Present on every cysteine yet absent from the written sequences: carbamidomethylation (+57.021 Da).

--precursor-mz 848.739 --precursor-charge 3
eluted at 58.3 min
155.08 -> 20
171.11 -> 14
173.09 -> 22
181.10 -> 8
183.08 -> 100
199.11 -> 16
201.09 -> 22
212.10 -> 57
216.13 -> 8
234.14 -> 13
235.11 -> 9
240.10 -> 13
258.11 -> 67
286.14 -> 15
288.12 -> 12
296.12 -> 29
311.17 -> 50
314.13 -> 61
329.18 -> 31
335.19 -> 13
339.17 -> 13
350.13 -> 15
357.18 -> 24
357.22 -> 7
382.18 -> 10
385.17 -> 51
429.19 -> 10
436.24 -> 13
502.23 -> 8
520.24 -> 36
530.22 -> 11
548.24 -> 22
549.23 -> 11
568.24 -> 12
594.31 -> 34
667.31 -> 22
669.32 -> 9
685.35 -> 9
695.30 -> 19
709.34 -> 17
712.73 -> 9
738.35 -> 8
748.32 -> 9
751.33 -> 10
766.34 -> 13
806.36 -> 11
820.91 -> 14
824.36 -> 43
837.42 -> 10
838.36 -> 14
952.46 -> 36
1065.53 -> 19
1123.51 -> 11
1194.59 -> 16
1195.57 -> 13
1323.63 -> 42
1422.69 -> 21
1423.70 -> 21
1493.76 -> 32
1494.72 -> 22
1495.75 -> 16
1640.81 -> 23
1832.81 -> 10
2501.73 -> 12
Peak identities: 234.14 = y2 +SK | 335.19 = y3 +T | 436.24 = y4 +T | 594.31 = y6 +GT | 709.34 = y7 +D | 824.36 = y8 +D | 952.46 = y9 +K | 1065.53 = y10 +I | 1194.59 = y11 +E | 1323.63 = y12 +E | 1422.69 = y13 +V | 1493.76 = y14 +A | 1640.81 = y15 +F | 820.91 = y15(2+) | 201.09 = b2 +EA | 258.11 = b3 +G | 357.18 = b4 +V | 216.13 = y2-H2O | 806.36 = y8-H2O | 183.08 = b2-H2O | 240.10 = b3-H2O | 339.17 = b4-H2O | 173.09 = a2 | 329.18 = a4 | 171.11 = internal AV | 181.10 = internal PT-H2O | 199.11 = internal PT | 235.11 = internal AY | 288.12 = internal TDA | 296.12 = internal PTD-H2O | 314.13 = internal PTD | 350.13 = internal DAY | 382.18 = internal AYF | 385.17 = internal PTDA | 548.24 = internal PTDAY | 695.30 = internal PTDAYF | 1423.70 = y13 M+1
Leading candidate: EAGVPTDAYFAVEEIKDDGTTTSK
Reliability: 99%
Other possibilities: none
Modified residues: none; Monoisotopic mass: 2543.1915 Da; Intensity explained: 68%; Cleavages seen: 16 of 23; Protein match: MPN domain-containing protein (MMYC01_202133, A0A175WAG0); Species: Madurella mycetomatis; Residues whose order the peaks leave open: E1-A2, P5-Y9, G19-T20, S23-K24

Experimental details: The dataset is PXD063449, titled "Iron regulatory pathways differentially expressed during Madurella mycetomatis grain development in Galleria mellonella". The sample derives from Madurella mycetomatis. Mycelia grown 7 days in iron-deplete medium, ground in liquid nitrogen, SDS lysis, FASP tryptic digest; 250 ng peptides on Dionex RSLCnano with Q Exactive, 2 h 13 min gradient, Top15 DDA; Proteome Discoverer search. Sample conditions: strain: MM55; material: mycelia; treatment: iron limitation; time: 7 days; medium: iron-deplete yeast nitrogen base with glucose and glutamine, pH 6.5; extract: SDS lysate, FASP tryptic digest. Enzyme used for proteolysis: trypsin. Precursors were fragmented using HCD; instrument: Q Exactive.